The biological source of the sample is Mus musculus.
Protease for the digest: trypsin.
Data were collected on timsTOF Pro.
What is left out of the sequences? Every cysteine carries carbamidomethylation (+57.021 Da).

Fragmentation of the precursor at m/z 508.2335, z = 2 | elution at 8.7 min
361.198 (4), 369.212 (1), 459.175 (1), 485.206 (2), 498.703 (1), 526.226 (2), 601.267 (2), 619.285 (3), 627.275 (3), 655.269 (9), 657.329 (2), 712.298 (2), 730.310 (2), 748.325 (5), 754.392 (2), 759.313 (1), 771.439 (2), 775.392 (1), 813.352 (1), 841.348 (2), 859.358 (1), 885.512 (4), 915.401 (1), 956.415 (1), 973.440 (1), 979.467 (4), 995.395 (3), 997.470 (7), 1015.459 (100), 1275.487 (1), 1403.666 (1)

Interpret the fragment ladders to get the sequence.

The precursor at m/z 508.2335, charge 2+, has a neutral mass of 1014.452 Da.

y series, C-terminal end first, starting from the mass of water plus a proton (19.018):
y2 361.198: +342.180 = a mass that would fit R + W
y4 619.285: +258.087 = perhaps E + E
y5 748.325: +129.040 = E
Mass difference, last y ion to MH+: 267.13 = an unassigned stretch

b ions read from the N-terminal end; the starting point is a proton (1.007):
b ion 526.226: +525.219 = an unassigned stretch
b ion 655.269: +129.043 = E
b ion 841.348: +186.079 = W
Remaining mass between the last b ion and MH+ - H2O: 156.10 = R

Joining the ladders at b 526.226 and y 619.285: 129.04 = E

These singly charged ions give only part of the sequence: <gap 267.13>EEEWR.

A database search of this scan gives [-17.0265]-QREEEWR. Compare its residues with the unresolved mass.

267.13: [-17.0265]-QR, 267.133 by calculation
Total: 1014.452 Da calculated, 1014.452 Da from the precursor.

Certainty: 99%
Ions assigned: 1015.459 = parent | 655.269 = b5 | 748.325 = y5 | 361.198 = y2 | 619.285 = y4 | 627.275 = a5 | 841.348 = b6 | 601.267 = y4-H2O | 730.310 = y5-H2O | 526.226 = b4 | 813.352 = a6